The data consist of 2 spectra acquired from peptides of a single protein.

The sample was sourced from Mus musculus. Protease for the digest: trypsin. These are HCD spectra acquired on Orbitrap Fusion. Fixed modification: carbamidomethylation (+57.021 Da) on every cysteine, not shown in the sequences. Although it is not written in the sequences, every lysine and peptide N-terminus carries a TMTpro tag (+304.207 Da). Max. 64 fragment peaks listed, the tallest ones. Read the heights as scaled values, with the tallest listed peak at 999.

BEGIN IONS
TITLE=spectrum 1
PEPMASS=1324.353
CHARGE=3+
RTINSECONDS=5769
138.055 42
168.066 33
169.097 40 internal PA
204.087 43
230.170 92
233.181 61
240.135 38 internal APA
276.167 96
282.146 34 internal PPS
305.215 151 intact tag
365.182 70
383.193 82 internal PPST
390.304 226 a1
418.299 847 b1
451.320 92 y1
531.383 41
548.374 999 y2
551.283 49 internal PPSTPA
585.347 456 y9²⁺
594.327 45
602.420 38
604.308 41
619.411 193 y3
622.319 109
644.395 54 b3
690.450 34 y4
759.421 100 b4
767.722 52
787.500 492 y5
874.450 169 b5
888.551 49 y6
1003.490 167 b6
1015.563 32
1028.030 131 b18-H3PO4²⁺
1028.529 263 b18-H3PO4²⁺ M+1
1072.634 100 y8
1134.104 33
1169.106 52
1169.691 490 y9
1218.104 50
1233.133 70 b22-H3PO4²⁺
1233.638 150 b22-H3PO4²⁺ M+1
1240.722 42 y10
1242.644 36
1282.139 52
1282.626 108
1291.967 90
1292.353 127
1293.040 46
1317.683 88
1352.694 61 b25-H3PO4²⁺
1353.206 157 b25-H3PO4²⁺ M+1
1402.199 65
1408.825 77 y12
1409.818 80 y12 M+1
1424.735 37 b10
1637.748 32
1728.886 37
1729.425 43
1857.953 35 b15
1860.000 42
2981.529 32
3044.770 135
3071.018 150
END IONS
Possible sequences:
#1 LPEDDEPPARPPAPAGAS[Phospho]PLAEPAAPPSTPAAPK (99%)

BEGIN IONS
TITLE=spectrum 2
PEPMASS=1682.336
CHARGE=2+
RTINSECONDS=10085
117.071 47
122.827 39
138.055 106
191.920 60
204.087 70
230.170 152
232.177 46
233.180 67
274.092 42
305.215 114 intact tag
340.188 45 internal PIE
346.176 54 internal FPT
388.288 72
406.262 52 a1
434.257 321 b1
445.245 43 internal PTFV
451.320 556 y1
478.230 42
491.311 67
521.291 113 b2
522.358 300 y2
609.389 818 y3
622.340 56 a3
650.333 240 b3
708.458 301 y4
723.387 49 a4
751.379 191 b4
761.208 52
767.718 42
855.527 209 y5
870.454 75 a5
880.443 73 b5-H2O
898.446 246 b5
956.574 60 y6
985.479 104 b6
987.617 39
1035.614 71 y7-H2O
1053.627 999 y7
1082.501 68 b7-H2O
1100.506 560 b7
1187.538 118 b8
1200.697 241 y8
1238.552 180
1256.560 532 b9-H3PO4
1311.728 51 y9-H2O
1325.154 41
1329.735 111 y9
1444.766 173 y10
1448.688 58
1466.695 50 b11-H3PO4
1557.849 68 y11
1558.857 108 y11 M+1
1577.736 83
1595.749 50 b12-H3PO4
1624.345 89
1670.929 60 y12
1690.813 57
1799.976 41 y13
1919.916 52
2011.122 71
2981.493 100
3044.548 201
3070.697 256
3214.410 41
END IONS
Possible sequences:
#1 ESETFSDSS[Phospho]PIEIIDEFPTFVSAK (98%)

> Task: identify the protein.
Reticulon-4 (Rtn4, Q99P72).

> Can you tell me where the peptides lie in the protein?
LPEDDEPPARPPAPAGASPLAEPAAPPSTPAAPK (128-161), ESETFSDSSPIEIIDEFPTFVSAK (831-854).

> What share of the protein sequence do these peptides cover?
58 of 1162 residues; coverage 5%.